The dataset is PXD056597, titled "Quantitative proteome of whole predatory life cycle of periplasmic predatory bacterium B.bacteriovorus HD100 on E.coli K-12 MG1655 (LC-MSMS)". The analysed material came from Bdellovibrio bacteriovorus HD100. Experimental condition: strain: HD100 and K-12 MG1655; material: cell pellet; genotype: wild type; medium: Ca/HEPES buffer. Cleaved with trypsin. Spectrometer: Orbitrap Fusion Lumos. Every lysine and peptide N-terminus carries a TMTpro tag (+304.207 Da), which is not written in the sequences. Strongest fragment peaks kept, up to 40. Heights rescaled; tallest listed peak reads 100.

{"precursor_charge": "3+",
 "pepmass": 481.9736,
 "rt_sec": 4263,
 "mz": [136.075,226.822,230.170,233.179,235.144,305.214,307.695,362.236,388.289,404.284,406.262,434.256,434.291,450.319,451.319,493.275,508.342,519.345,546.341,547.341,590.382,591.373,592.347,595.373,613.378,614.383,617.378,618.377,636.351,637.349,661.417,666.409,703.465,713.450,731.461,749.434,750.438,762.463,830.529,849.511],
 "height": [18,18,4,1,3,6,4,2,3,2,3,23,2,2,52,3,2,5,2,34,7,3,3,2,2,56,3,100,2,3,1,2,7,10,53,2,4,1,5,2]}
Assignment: EIALVYK - 99%
PTMs: only the fixed ones
Calculated monoisotopic mass: 1442.8994 Da
Precursor mass error: -0.3 ppm
Bonds covered: 6 of 6
Protein: Uncharacterized protein (Bd2680, Q6MJT8)
Taxon: Bdellovibrio bacteriovorus
Precursor neutral mass: 1442.899 Da
Explained peaks:
136.075 → imm Y
305.214 → tag ion
307.695 → y2^2+
406.262 → a1
434.256 → b1
434.291 → y1-17
451.319 → y1
519.345 → a2
547.341 → b2
590.382 → a3
614.383 → y2
618.377 → b3
703.465 → a4
713.450 → y3
731.461 → b4
830.529 → b5